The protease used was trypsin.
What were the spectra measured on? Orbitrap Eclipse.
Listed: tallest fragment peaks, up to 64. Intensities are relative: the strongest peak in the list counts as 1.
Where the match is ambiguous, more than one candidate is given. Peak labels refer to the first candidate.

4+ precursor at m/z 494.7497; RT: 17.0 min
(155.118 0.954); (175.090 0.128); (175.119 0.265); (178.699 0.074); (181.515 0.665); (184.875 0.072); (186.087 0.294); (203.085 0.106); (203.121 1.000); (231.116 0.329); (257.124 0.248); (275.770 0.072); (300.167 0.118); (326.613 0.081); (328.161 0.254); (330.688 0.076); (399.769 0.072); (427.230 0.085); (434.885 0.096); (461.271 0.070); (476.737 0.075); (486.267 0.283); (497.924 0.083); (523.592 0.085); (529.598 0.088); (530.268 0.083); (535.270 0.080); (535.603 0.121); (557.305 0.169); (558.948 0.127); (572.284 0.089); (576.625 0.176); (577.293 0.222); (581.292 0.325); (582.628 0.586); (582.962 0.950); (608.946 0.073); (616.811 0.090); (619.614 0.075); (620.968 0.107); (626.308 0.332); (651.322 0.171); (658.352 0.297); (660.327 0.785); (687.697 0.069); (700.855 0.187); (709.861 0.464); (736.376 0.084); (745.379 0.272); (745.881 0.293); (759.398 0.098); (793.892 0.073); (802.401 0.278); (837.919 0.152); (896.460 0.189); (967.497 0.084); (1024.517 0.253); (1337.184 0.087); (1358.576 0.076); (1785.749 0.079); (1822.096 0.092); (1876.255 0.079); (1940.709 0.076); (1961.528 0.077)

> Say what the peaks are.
[(175.12, "y1"), (486.27, "y4"), (557.31, "y5"), (658.35, "y6"), (759.40, "y7"), (896.46, "y8"), (967.50, "y9"), (1024.52, "y10"), (581.29, "y11^2+"), (616.81, "y12^2+"), (660.33, "y13^2+"), (709.86, "y14^2+"), (745.38, "y15^2+"), (802.40, "y16^2+"), (535.27, "y16^3+"), (837.92, "y17^2+"), (558.95, "y17^3+"), (582.63, "y18^3+"), (626.31, "y19^3+"), (231.12, "b2"), (476.74, "b10^2+"), (572.28, "y11-H2O^2+"), (651.32, "y13-H2O^2+"), (700.86, "y14-H2O^2+"), (736.38, "y15-H2O^2+"), (793.89, "y16-NH3^2+"), (203.12, "a2"), (175.09, "int MA-CO"), (186.09, "int AN"), (203.09, "int MA"), (257.12, "int AAN"), (328.16, "int AANA"), (535.60, "y16^3+ M+1"), (582.96, "y18^3+ M+1"), (745.88, "y15^2+ M+1")]

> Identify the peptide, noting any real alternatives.
VMAANAVSAHGAHTTAPVDR
Reliability: 99%
Close rivals: nothing close

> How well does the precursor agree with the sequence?
By calculation the m/z is 494.7496, which means an error of +0.2 ppm.

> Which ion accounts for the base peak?
m/z 203.121 is a2: the first 2 residues (VM), charge 1+, minus CO.

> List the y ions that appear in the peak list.
y1, y4, y5, y6, y7, y8, y9, y10, y11, y12, y13, y14, y15, y16, y17, y18 and y19.

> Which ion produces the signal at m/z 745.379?
What appears at m/z 745.379 is y15^2+, namely the last 15 residues (AVSAHGAHTTAPVDR), charge 2+.